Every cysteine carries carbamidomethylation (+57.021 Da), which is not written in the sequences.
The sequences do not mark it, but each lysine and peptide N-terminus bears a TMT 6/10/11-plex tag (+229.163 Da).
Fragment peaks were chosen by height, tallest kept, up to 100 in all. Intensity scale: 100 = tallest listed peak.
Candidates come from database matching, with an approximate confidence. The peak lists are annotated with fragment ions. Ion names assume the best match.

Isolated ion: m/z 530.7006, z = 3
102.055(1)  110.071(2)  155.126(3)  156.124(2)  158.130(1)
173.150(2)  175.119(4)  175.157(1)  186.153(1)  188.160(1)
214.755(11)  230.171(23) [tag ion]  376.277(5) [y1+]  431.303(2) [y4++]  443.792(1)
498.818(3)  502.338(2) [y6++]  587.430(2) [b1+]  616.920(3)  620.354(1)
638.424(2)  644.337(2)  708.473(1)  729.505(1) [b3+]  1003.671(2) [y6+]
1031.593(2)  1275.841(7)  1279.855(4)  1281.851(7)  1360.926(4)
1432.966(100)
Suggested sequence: KAAGAKK
Match confidence: 90%
Other candidates: n/a
PTMs: only the fixed ones | Monoisotopic mass: 1589.0800 Da | Error: -0.0 ppm | Bonds covered: 3 of 6 | From protein: Histone H1.5 (H1-5, P16401) | Position in protein: 144-150 | Organism: Homo sapiens | Precursor neutral mass: 1589.080 Da

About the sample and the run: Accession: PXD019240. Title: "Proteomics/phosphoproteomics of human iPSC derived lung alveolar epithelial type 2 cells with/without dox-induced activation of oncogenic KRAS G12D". The sample analysed here came from Homo sapiens. Sample details: strain: iPSC line with NKX2-1 GFP and SFTPC tdTomato reporters; material: iPSC-derived alveolar epithelial type 2 cells; genotype: doxycycline-inducible KRAS G12D in AAVS1; extract: whole proteome; tmt mix: doxycycline vs vehicle. Enzyme used for proteolysis: trypsin. Data acquired on Q Exactive HF-X. The software merged each recognised isotope cluster into one peak at charge 1.